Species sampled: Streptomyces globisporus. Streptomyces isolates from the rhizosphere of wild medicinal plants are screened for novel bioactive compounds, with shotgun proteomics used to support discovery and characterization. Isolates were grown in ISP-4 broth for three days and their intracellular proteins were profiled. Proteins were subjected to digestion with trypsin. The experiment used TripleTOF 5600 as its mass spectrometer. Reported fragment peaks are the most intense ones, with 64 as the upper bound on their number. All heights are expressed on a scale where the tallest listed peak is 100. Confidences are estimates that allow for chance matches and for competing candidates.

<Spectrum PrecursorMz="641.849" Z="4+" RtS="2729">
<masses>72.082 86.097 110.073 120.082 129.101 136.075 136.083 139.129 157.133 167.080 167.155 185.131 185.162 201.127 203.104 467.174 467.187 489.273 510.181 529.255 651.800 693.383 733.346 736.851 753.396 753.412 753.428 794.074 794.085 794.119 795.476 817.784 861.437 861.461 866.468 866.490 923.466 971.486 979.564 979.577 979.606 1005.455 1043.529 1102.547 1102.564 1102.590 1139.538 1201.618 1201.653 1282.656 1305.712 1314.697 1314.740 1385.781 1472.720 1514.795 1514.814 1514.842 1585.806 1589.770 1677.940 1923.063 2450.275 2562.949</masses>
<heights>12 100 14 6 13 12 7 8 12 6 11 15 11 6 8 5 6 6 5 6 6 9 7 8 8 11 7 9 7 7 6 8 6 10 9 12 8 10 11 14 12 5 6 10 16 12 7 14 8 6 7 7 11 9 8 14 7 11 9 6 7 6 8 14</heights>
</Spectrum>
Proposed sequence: IASLRPDLIIAVYSEVDKAAYEK - 90%
Modified residues: none
Intensity explained: 35%
Bond coverage: 7 of 22
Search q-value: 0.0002
Neutral mass: 2563.367 Da
Stretches of unproven order: S3-D7, A11-Y13, S14-E15, V16-K23
Marked peaks: y8 923.47; y10 1139.54; y13 1472.72; y14 1585.81; y21(3+) 794.09; y22(3+) 817.78; b2 185.13; b7 753.43; b9 979.61; y1-H2O 129.10; a2 157.13; immonium V 72.08; immonium L/I 86.10; immonium Y 136.08